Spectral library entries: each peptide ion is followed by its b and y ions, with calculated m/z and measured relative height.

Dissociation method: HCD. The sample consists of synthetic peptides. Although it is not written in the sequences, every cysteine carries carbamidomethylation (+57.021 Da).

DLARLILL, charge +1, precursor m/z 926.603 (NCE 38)
229.118 [100.00] [b2]
245.186 [10.14] [y2]
300.155 [57.96] [b3]
456.257 [76.81] [b4]
569.341 [20.29] [b5]
627.455 [8.70] [y5]
682.425 [26.10] [b6]
698.492 [46.39] [y6]
795.509 [15.94] [b7]
811.576 [92.77] [y7]

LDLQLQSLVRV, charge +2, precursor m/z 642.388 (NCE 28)
229.118 [41.31] [b2]
274.187 [36.96] [y2]
342.202 [19.57] [b3]
373.256 [19.57] [y3]
470.261 [41.31] [b4]
486.340 [8.70] [y4]
528.332 [21.74] [y9^2+]
573.372 [58.69] [y5]
583.345 [17.40] [b5]
583.848 [17.40] [b10^2+]
701.430 [100.00] [y6]
711.404 [6.52] [b6]
814.515 [100.00] [y7]
942.573 [45.65] [y8]
1055.657 [17.40] [y9]
1170.684 [8.70] [y10]

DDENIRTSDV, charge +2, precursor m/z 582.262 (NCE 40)
118.086 [42.85] [y1]
231.061 [100.00] [b2]
233.113 [37.13] [y2]
320.145 [1.43] [y3]
360.104 [27.15] [b3]
421.193 [2.86] [y4]
474.147 [14.28] [b4]
577.294 [77.15] [y5]
690.378 [39.99] [y6]
743.332 [10.00] [b6]
804.421 [52.88] [y7]
844.380 [2.86] [b7]
931.412 [7.14] [b8]
933.464 [22.85] [y8]
1046.438 [15.71] [b9]

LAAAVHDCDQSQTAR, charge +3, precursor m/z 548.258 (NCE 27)
175.119 [1.00] [y1]
185.128 [18.01] [b2]
256.166 [2.00] [b3]
347.204 [3.00] [y3]
475.262 [3.00] [y4]
562.294 [7.00] [y5]
609.252 [18.01] [y10^2+]
658.786 [9.00] [y11^2+]
690.353 [3.00] [y6]
694.305 [12.00] [y12^2+]
729.823 [100.00] [y13^2+]
765.342 [56.98] [y14^2+]
805.380 [1.00] [y7]
953.415 [1.00] [b9]
965.411 [3.00] [y8]
1080.438 [6.00] [y9]
1217.496 [3.00] [y10]

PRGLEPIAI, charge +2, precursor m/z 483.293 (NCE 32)
132.102 [32.01] [y1]
203.139 [37.01] [y2]
254.161 [4.00] [b2]
277.158 [5.00] [b5^2+]
325.685 [100.00] [b6^2+]
382.227 [5.00] [b7^2+]
413.276 [2.00] [y4]
417.745 [4.00] [b8^2+]
424.267 [8.00] [b4]
553.309 [39.99] [b5]
650.362 [22.00] [b6]
763.446 [49.00] [b7]
834.483 [27.00] [b8]

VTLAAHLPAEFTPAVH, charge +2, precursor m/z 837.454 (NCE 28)
156.077 [93.02] [y1]
201.123 [4.00] [b2]
255.145 [22.00] [y2]
314.207 [2.00] [b3]
326.182 [3.00] [y3]
385.245 [8.00] [b4]
423.235 [56.98] [y4]
456.282 [7.00] [b5]
502.282 [1.00] [b10^2+]
524.283 [7.00] [y5]
541.287 [1.00] [y10^2+]
575.816 [2.00] [b11^2+]
593.341 [47.00] [b6]
609.817 [13.00] [y11^2+]
626.340 [9.00] [b12^2+]
645.336 [8.00] [y12^2+]
671.351 [5.00] [y6]
674.867 [2.00] [b13^2+]
680.854 [7.00] [y13^2+]
706.425 [87.01] [b7]
710.385 [5.00] [b14^2+]
737.396 [7.00] [y14^2+]
759.919 [2.00] [b15^2+]
787.920 [5.00] [y15^2+]
800.394 [2.00] [y7]
871.431 [3.00] [y8]
874.515 [2.00] [b9]
968.484 [100.00] [y9]
1003.557 [7.00] [b10]
1081.568 [20.00] [y10]
1150.625 [7.00] [b11]
1218.627 [18.01] [y11]
1251.673 [23.00] [b12]
1289.664 [6.00] [y12]
1360.701 [3.00] [y13]
1419.763 [10.00] [b14]
1473.785 [1.00] [y14]
1518.832 [25.00] [b15]

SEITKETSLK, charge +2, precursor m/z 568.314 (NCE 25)
147.113 [25.00] [y1]
217.082 [75.00] [b2]
460.277 [100.00] [y8^2+]
559.309 [50.00] [b5]
806.462 [50.00] [y7]

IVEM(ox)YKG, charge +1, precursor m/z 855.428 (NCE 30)
204.134 [52.00] [y2]
213.160 [66.02] [b2]
342.202 [100.00] [b3]
367.198 [71.00] [y3]
489.238 [98.00] [b4]
514.233 [58.01] [y4]
643.276 [62.01] [y5]
652.301 [31.01] [b5]

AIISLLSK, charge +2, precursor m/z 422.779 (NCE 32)
147.113 [11.00] [y1]
185.128 [38.99] [b2]
234.145 [47.00] [y2]
330.718 [2.00] [y6^2+]
347.229 [29.00] [y3]
385.245 [2.00] [b4]
460.313 [16.00] [y4]
547.345 [58.98] [y5]
660.429 [100.00] [y6]
773.513 [3.00] [y7]